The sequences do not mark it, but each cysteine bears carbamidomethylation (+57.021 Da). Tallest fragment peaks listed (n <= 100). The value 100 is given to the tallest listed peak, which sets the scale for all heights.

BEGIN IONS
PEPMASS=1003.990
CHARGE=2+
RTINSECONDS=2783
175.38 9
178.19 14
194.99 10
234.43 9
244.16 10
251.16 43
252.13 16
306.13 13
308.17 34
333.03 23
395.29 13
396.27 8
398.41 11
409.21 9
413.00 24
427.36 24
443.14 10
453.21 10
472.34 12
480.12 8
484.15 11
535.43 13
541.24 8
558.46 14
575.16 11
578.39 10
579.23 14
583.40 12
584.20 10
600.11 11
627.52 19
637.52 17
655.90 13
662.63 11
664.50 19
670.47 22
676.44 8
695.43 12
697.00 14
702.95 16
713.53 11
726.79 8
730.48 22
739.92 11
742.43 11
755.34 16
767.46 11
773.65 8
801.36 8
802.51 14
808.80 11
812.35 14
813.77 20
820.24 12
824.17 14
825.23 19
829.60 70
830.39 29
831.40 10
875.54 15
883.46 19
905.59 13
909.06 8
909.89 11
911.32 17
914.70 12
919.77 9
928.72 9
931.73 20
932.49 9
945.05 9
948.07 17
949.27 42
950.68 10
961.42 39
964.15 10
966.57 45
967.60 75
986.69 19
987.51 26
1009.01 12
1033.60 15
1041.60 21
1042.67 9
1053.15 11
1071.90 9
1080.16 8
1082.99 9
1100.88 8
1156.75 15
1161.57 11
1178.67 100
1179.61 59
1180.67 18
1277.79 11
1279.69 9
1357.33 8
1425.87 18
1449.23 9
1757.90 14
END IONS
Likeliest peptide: LHGFQFVPDPQAEGHEAK, probability 0.99
Calculated monoisotopic mass: 2005.9646 Da
Backbone bonds with an ion: 7 of 17
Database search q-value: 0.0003
Measured neutral mass: 2005.965 Da
Annotated peaks: 251.16 [b2], 308.17 [b3], 427.36 [a4], 583.40 [b5], 670.47 [y6], 730.48 [b6], 829.60 [b7], 966.57 [y9], 1041.60 [b9], 1042.67 [b9+i], 1161.57 [y11-NH3], 1178.67 [y11], 1179.61 [y11+i], 1277.79 [y12]

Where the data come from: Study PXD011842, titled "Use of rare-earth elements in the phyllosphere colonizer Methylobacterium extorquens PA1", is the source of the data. Material from Methylorubrum extorquens PA1 was analysed. Conditions of this sample: strain: PA1; material: bacterial cells. The sample was digested using trypsin. Measured on Orbitrap Fusion (HCD). Fragment m/z values are accurate only to about 0.5.